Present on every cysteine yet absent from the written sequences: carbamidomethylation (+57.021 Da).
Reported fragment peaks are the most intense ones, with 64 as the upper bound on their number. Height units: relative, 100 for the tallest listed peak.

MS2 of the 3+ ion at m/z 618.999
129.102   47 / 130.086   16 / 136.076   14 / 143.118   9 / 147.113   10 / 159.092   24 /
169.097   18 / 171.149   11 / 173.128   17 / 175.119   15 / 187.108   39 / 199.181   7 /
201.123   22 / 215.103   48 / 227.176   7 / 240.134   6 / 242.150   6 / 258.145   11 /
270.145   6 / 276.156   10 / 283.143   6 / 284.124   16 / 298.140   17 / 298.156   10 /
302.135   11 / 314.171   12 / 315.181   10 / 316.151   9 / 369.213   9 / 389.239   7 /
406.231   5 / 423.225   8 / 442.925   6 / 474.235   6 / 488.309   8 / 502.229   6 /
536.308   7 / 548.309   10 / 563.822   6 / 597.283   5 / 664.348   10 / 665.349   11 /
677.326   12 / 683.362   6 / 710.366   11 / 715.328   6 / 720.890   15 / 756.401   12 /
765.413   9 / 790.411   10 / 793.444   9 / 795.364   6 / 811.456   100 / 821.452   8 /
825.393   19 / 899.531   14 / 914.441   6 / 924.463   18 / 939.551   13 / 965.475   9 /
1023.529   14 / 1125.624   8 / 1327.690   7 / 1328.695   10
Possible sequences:
1. VDSIISDWKPPEVIEK (confidence 0.99)
PTMs: none | Calculated mass: 1853.9775 Da | Share of listed intensity explained: 63% | Backbone bonds with an ion: 11 of 15 | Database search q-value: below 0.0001 | Protein match: SEC14-like protein 2 (sec14l7, A0A8C4DZT9) | Location: 68-83 | Protein's organism: Dicentrarchus labrax | Precursor neutral mass: 1853.975 Da | Stretches of unproven order: V1-D2, S6-D7, P10-E12
Peak labels:
147.113,y(1)+
276.156,y(2)+
389.239,y(3)+
488.309,y(4)+
811.456,y(7)+
406.231,y(7)++
939.551,y(8)+
1125.624,y(9)+
1327.690,y(11)+
664.348,y(11)++
720.890,y(12)++
215.103,b(2)+
302.135,b(3)+
129.102,y(1)-H2O+
130.086,y(1)-NH3+
258.145,y(2)-H2O+
793.444,y(7)-H2O+
284.124,b(3)-H2O+
187.108,a(2)+
173.128,internal SI-CO
199.181,internal II-CO
201.123,internal SI
227.176,internal II
298.140,internal DSI-H2O
315.181,internal WK
316.151,internal DSI
423.225,internal PPEV
502.229,internal ISDW
536.308,internal PPEVI
665.349,internal PPEVIE
159.092,W immonium
1328.695,y(11)+ isotope

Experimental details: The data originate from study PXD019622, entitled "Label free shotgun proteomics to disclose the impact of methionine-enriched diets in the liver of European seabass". The sample material stems from Dicentrarchus labrax. Sample conditions: material: liver; time: 85 days of feeding. The digest was prepared with trypsin. The instrument in this experiment was Q Exactive.